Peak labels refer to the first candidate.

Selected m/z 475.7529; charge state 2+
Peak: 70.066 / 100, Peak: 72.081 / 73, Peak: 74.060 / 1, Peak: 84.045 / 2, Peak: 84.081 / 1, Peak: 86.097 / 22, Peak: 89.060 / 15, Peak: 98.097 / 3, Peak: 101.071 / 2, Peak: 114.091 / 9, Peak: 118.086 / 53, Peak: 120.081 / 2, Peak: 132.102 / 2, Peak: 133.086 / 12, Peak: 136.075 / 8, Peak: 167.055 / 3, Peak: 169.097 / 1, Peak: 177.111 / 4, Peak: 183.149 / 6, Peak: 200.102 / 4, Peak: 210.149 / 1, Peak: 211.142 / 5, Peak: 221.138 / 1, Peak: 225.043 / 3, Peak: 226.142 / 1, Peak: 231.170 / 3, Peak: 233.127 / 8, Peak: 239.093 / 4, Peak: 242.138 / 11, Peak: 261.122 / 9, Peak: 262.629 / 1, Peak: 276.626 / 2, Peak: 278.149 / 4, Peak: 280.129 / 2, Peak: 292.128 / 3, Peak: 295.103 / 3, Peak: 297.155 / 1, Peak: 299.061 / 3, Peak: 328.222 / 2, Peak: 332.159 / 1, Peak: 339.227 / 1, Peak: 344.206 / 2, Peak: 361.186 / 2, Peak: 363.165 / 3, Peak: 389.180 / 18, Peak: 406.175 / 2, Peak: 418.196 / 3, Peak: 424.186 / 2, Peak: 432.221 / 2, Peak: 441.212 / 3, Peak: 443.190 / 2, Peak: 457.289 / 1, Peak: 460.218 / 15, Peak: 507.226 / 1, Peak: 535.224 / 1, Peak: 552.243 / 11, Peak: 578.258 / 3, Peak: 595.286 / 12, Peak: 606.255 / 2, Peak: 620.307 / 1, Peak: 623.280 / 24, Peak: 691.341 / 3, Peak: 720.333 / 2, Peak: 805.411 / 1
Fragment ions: y1+ +V at 118.086; y2+ +L at 231.170; y3+ +P at 328.222; b2+ +YP at 261.122; b3+ +Y at 424.186; b4+ +Q at 552.243; b5+ +A at 623.280; b6+ +P at 720.333; b3-H2O+ at 406.175; b5-NH3+ at 606.255; a2+ at 233.127; a5+ at 595.286; internal AP at 169.097; internal PL-CO at 183.149; internal QA at 200.102; internal PL at 211.142; internal YQ at 292.128; internal QAP at 297.155; internal YQA at 363.165; internal PYQ at 389.180; internal PYQA at 460.218; imm(P) at 70.066; imm(V) at 72.081; imm(Q-NH3) at 84.045; imm(L/I) at 86.097; imm(Q) at 101.071; imm(Y) at 136.075
Proposed peptides:
1. YPYQAPLV - 99%
Chemical formula: C47H67N9O12 | Calculated mass: 949.4909 Da | Error: +0.3 ppm | Share of listed intensity explained: 77% | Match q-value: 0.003 | From protein: Putative ATP-dependent RNA helicase DHX57 (DHX57, Q6P158) | Residues: 365-372 | Organism: Homo sapiens | Precursor neutral mass: 949.491 Da

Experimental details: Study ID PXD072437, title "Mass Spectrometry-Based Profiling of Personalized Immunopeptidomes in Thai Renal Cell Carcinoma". In terms of species, the sample is from Homo sapiens. Recorded for this sample: material: kidney tumour tissue; clinical group: renal cell carcinoma; extract: HLA class I immunopeptides (W6/32 immunoprecipitation); fraction: 3. Protease treatment was omitted before the peptides were measured. MS instrument: Q Exactive HF.